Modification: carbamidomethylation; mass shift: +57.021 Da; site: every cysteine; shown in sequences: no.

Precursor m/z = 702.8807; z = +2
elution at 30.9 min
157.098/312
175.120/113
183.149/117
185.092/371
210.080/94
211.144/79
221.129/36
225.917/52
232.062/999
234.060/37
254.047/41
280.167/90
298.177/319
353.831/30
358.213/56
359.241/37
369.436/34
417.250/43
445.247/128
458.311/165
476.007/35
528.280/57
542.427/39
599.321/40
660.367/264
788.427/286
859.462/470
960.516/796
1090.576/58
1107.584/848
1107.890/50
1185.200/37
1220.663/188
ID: SPIFTAQSDVALR, 99%
Mods: none | Intensity explained: 76% | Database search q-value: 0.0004 | Precursor neutral mass: 1403.747 Da | Order not fixed by the main ion series: S1-P2, S8-D9, A11-L12
Annotated peaks:
y1	175.120
y3	359.241
y4	458.311
y6	660.367
y7	788.427
y8	859.462
y9	960.516
y10	1107.584
y11	1220.663
b2	185.092
b3	298.177
b4	445.247
b3-H2O	280.167
b5-H2O	528.280
b6-H2O	599.321
a2	157.098
a4	417.250
PI-CO internal	183.149
PI internal	211.144
PIF internal	358.213

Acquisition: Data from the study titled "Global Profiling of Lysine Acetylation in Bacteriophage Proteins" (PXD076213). The digestion used trypsin. Spectra were acquired by HCD fragmentation; the instrument was Q Exactive HF.